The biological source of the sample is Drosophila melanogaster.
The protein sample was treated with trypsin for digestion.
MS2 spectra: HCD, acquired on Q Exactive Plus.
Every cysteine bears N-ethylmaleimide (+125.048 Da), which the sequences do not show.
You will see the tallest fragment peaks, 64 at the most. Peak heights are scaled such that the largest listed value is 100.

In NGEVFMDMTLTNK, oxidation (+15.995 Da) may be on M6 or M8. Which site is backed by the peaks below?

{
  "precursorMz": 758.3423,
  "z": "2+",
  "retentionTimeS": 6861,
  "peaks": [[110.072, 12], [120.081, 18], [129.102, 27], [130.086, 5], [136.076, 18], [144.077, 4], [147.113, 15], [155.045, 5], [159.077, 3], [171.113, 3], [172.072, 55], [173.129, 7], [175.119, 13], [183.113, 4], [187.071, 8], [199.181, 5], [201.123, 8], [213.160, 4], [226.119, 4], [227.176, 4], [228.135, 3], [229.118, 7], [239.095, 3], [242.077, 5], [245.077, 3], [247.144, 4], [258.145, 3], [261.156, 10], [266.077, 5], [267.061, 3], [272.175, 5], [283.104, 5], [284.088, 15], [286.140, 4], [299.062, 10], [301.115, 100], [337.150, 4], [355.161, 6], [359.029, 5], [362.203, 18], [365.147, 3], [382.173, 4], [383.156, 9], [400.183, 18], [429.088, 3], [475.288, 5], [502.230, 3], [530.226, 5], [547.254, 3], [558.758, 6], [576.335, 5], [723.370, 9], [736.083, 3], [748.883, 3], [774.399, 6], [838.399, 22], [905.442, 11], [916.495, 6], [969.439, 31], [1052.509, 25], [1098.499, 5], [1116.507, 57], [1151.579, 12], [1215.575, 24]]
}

NGEVFMDM(ox)TLTNK, modified at M8. The ion evidence from y6 at 723.370 and y7 at 838.399 matches a modified M8 and not a modification on M6.

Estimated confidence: 0.99
Ions assigned:
m/z 120.081: immonium F
m/z 129.102: y1-H2O
m/z 130.086: y1-NH3
m/z 144.077: a2
m/z 147.113: y1
m/z 155.045: b2-NH3
m/z 159.077: internal-GE-CO
m/z 172.072: b2
m/z 187.071: internal-GE
m/z 201.123: internal-EV-CO
m/z 229.118: internal-EV
m/z 247.144: internal-VF
m/z 261.156: y2
m/z 283.104: b3-H2O
m/z 284.088: b3-NH3
m/z 286.140: internal-GEV
m/z 301.115: b3
m/z 362.203: y3
m/z 382.173: b4-H2O
m/z 383.156: b4-NH3
m/z 400.183: b4
m/z 475.288: y4
m/z 530.226: b5-NH3
m/z 547.254: b5
m/z 558.758: y9++
m/z 576.335: y5
m/z 723.370: y6
m/z 774.399: y7-CH4SO
m/z 838.399: y7
m/z 905.442: y8-CH4SO
m/z 969.439: y8
m/z 1052.509: y9-CH4SO
m/z 1098.499: y9-H2O
m/z 1116.507: y9
m/z 1151.579: y10-CH4SO
m/z 1215.575: y10